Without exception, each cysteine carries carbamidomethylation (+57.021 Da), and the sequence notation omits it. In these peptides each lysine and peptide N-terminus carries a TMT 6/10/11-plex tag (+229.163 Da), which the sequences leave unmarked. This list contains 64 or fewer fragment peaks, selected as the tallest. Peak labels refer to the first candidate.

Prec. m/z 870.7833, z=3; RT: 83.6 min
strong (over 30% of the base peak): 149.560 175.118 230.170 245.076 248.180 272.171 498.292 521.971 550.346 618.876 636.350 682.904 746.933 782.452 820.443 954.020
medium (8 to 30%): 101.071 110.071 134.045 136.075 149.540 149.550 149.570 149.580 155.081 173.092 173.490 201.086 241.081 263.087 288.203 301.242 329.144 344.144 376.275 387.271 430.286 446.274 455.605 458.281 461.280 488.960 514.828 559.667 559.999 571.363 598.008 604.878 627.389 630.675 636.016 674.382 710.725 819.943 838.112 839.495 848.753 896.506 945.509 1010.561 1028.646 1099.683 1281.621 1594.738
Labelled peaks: 134.05 y1; 263.09 y2; 1028.65 b5; 514.83 b5^2+; 1099.68 b6; 550.35 b6^2+; 618.88 b7^2+; 682.90 b8^2+; 746.93 b9^2+; 782.45 b10^2+; 896.51 b12^2+; 954.02 b13^2+; 1010.56 b14^2+; 245.08 y2-H2O; 945.51 b13-NH3^2+; 329.14 int. QEA; 344.14 int. LDD; 101.07 Q immonium; 110.07 H immonium; 230.17 intact tag
Leading candidate: KALQEAHQQALDDLQAEED (near certain)
PTMs: only the fixed ones; Molecular formula: C105[13C]8H182N28[15N]2O40; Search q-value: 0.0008; Neutral mass: 2609.328 Da; Specificity: one end was not made by the enzyme; Order taken from the database: K1-E5, L11-D12, Q15-E17

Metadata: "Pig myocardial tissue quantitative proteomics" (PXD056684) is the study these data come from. Derived from Sus scrofa domesticus. Conditions of this sample: strain: Large White; material: myocardial tissue. Digestion of the proteins employed trypsin. The fragmentation method was HCD, and the measurements were made on Orbitrap Fusion.